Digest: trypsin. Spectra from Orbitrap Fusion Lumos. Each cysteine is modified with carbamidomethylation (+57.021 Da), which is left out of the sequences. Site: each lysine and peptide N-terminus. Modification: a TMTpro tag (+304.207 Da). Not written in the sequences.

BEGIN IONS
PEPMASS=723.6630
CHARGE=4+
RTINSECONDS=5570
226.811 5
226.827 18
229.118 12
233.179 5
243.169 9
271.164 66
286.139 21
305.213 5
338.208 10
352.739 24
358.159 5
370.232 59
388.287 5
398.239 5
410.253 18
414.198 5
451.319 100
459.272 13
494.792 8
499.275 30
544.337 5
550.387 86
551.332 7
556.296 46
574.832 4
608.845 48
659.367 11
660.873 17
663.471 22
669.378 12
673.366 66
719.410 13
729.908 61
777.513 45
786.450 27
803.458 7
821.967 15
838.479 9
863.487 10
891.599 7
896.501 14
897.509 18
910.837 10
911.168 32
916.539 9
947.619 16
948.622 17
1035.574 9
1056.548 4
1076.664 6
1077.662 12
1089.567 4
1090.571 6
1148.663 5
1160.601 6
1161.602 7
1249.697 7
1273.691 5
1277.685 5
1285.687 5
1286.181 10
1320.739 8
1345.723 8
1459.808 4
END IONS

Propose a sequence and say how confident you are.
VRDIEALDELLATLTDDKPR
Match probability: 0.99

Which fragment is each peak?
352.739 -> y3 2+, 410.253 -> y4 2+, 1035.574 -> y6, 1148.663 -> y7, 574.832 -> y7 2+, 1249.697 -> y8, 1320.739 -> y9, 660.873 -> y9 2+, 838.479 -> y12 2+, 338.208 -> b3 2+, 459.272 -> b5 2+, 494.792 -> b6 2+, 551.332 -> b7 2+, 608.845 -> b8 2+, 1345.723 -> b9, 673.366 -> b9 2+, 729.908 -> b10 2+, 786.450 -> b11 2+, 821.967 -> b12 2+, 863.487 -> b13-H2O 2+, 719.410 -> parent-NH3 4+, 358.159 -> internal DIE, 305.213 -> cleaved tag

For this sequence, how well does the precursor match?
Theoretical m/z 723.6638; mass error -1.1 ppm.